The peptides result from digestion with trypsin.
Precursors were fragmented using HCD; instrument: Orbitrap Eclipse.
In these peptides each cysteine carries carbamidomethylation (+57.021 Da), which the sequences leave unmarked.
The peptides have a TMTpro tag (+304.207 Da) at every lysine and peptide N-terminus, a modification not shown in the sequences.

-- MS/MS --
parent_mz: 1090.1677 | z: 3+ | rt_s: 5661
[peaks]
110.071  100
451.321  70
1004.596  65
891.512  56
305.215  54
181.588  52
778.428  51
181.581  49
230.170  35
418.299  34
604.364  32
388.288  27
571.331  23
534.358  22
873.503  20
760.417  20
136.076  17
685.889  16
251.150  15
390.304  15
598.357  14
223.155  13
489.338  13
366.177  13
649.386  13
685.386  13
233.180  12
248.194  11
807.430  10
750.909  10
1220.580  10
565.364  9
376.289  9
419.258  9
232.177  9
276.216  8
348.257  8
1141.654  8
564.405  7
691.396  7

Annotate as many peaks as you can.
451.321 → y1 +K
598.357 → y2 +M[+15.9949]
418.299 → b1 +I
489.338 → b2 +A
604.364 → b3 +D
691.396 → b4 +S
778.428 → b5 +S
891.512 → b6 +L
1004.596 → b7 +L
1141.654 → b8 +H
571.331 → b8 2+
685.386 → b10 2+ +ID
534.358 → y2-CH4SO
649.386 → y3-CH4SO
760.417 → b5-H2O
873.503 → b6-H2O
390.304 → a1
223.155 → LH-CO internal
251.150 → LH internal
366.177 → HID internal
110.071 → immonium H
305.215 → whole tag
685.889 → b10 2+ M+1

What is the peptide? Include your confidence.
IADSSLLHIDENQT[+79.9663]EEDNM[+15.9949]DM[+15.9949]K - near certain, 99%

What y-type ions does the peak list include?
y1 and y2.

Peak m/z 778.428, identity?
Ion: b5. m/z: 778.428. Corresponds to the first 5 residues (IADSS), charge 1+.

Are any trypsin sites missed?
No missed cleavages.